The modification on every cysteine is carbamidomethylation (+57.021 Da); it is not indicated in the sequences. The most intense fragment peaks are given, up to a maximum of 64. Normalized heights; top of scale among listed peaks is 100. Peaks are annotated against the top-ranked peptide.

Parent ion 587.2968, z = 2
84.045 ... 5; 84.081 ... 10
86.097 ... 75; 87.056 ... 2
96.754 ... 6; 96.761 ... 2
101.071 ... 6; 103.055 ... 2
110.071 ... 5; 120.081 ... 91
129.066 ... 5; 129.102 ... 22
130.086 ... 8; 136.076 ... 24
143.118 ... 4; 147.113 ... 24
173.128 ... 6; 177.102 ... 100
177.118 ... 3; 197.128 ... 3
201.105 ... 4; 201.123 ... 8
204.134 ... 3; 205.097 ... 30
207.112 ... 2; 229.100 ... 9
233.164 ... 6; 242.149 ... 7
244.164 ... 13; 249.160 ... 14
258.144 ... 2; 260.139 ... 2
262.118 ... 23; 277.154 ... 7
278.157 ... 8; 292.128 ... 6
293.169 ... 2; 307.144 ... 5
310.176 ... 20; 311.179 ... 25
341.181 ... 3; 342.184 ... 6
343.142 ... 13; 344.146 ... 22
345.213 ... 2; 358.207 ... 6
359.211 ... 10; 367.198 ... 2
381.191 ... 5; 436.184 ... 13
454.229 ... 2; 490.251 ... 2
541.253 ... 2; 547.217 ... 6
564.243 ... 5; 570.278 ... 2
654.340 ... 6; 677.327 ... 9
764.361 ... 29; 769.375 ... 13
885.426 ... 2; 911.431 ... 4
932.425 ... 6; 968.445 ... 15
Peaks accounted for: 84.081 (immonium K-NH3); 86.097 (immonium L/I); 101.071 (a2); 129.066 (b2); 129.102 (y1-H2O); 130.086 (y1-NH3); 136.076 (immonium Y); 147.113 (y1); 204.134 (y2); 242.149 (b3); 367.198 (y3); 454.229 (y4); 654.340 (y6); 769.375 (y7); 932.425 (y8)
Putative IDs: {"AGLYDLSSYGK": "fairly confident"}
Modifications: none
Calculated mass: 1172.5714 Da
Mass error: +6.5 ppm
Share of listed intensity explained: 27%
Bond coverage: 8 of 10
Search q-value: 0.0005
Neutral mass: 1172.579 Da
Probably co-isolated: GFGFSLQCEK [z=2] - 205.097 (b2); 262.118 (b3); 436.184 (y3); 564.243 (y4); 677.327 (y5); 764.361 (y6); 911.431 (y7); 968.445 (y8)

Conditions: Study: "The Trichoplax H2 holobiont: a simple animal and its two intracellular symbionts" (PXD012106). The sample material stems from Trichoplax sp. H2. Sample details: material: whole animals. Proteins were cut into peptides with trypsin. Note that the data were acquired on Q Exactive with HCD fragmentation.